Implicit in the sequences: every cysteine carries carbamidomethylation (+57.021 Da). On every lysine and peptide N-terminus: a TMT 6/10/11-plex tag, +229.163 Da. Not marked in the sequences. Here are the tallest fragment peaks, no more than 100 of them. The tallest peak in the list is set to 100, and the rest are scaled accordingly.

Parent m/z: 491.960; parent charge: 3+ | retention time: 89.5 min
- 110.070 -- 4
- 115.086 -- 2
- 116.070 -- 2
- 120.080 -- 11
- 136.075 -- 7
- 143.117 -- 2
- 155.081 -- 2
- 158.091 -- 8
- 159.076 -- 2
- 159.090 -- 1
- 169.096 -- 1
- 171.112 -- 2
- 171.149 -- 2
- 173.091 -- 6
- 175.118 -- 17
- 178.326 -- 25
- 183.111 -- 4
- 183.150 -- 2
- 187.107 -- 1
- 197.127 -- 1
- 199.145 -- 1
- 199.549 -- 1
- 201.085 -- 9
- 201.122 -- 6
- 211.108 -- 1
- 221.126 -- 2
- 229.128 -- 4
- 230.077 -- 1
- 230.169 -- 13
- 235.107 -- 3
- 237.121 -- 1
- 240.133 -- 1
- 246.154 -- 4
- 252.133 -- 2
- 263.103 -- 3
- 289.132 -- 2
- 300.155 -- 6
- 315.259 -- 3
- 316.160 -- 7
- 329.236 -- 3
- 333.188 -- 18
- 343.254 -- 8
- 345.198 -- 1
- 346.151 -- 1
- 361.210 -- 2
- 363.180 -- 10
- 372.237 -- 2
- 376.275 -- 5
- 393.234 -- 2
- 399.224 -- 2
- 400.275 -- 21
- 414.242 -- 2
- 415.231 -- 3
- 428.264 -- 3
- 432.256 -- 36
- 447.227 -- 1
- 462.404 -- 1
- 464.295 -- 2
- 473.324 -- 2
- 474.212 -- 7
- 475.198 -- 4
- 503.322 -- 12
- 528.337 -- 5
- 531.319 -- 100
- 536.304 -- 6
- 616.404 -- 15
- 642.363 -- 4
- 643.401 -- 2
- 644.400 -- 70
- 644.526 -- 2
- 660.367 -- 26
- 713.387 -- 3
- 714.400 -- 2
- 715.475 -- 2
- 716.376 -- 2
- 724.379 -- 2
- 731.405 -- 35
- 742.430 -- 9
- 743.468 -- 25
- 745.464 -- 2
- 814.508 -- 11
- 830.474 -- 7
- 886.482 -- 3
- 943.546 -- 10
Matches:
* LGMIVAEVVSAR: 99%
Modifications: only the fixed ones
Molecular formula: C62[13C]4H117N16[15N]O18S
Calculated mass: 1472.8588 Da
Explained intensity: 75%
Bonds covered: 11 of 11
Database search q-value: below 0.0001
Protein match: Telomere length regulation protein TEL2 homolog (TELO2, Q9Y4R8)
Stretches of unproven order: none
Marked peaks: 143.117 (internal-VA-28), 158.091 (y1-17), 159.076 (internal-SA), 169.096 (internal-VS-18), 171.112 (internal-VA), 171.149 (internal-VV-28), 173.091 (internal-AE-28), 175.118 (y1), 187.107 (internal-VS), 199.145 (internal-VV), 201.085 (internal-AE), 229.128 (y2-17), 230.169 (cleaved tag), 246.154 (y2), 300.155 (internal-VAE), 315.259 (a1), 316.160 (y3-17), 333.188 (y3), 343.254 (b1), 399.224 (internal-VAEV), 400.275 (b2), 414.242 (y4-18), 415.231 (y4-17), 432.256 (y4), 503.322 (a3), 531.319 (b3), 616.404 (a4), 642.363 (y6-18), 644.400 (b4), 660.367 (y6), 713.387 (y7-18), 715.475 (a5), 731.405 (y7), 743.468 (b5), 814.508 (b6), 830.474 (y8), 943.546 (b7)

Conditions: Organism: Homo sapiens. Sample conditions: material: cultured cells. For digestion, trypsin was used. The peptide ions were fragmented by HCD; the mass spectrometer was Orbitrap Fusion Lumos.